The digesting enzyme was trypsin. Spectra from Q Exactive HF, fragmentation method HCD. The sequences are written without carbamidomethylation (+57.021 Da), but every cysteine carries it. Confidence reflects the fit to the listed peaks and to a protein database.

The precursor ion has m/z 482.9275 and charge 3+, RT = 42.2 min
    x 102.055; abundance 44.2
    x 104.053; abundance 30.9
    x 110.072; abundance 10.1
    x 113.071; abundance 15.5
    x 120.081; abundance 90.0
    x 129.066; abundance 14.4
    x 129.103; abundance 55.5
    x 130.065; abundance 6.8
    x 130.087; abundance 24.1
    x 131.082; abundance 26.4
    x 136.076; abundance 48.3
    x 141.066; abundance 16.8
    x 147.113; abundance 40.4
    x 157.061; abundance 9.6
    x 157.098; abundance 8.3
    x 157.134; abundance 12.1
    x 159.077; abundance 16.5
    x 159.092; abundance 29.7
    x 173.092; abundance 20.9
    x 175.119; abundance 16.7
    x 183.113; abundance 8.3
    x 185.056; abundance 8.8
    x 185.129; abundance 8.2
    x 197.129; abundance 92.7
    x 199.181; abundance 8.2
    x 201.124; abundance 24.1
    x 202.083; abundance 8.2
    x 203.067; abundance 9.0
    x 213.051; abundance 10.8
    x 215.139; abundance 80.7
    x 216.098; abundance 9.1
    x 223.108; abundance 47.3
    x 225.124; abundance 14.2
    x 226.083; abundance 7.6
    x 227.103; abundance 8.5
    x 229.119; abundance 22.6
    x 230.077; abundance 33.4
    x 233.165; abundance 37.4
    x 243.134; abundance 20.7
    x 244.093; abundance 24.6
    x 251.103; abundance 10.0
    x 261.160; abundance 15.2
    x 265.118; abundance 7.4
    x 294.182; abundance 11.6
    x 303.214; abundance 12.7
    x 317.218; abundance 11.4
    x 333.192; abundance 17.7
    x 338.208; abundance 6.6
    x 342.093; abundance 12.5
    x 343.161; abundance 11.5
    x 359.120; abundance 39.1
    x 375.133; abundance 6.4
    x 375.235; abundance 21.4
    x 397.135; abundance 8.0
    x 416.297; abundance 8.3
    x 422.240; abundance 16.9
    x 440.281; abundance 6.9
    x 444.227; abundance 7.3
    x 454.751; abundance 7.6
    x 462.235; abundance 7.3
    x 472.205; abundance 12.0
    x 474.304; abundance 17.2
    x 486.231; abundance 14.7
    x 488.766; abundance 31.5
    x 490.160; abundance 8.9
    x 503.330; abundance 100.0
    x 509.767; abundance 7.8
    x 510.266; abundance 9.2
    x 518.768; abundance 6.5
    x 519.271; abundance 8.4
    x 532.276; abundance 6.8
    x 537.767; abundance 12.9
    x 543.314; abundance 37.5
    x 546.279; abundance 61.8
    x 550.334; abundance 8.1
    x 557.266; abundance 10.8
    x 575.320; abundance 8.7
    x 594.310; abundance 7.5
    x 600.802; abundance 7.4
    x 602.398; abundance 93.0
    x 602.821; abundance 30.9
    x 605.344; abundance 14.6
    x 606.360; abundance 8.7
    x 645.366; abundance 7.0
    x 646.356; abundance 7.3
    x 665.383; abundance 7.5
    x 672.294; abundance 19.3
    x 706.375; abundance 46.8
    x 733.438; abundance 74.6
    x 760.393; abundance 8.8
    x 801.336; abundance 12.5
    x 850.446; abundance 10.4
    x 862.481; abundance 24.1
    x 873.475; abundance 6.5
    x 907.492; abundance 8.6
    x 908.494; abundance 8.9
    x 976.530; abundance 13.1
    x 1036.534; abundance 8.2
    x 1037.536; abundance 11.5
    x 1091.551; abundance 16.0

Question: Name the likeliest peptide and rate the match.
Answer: ELLDNEMVSLRK [99%]

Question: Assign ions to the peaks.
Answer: 147.113 y1; 303.214 y2; 416.297 y3; 503.330 y4; 602.398 y5; 733.438 y6; 862.481 y7; 976.530 y8; 488.766 y8^2; 1091.551 y9; 546.279 y9^2; 602.821 y10^2; 243.134 b2; 129.103 y1-H2O; 130.087 y1-NH3; 537.767 y9-NH3^2; 594.310 y10-NH3^2; 225.124 b2-H2O; 338.208 b3-H2O; 102.055 a1; 215.139 a2; 343.161 int. LDN; 359.120 int. DNE; 375.133 int. NEM; 472.205 int. LDNE; 490.160 int. DNEM; 104.053 imm(M)

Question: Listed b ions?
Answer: b2.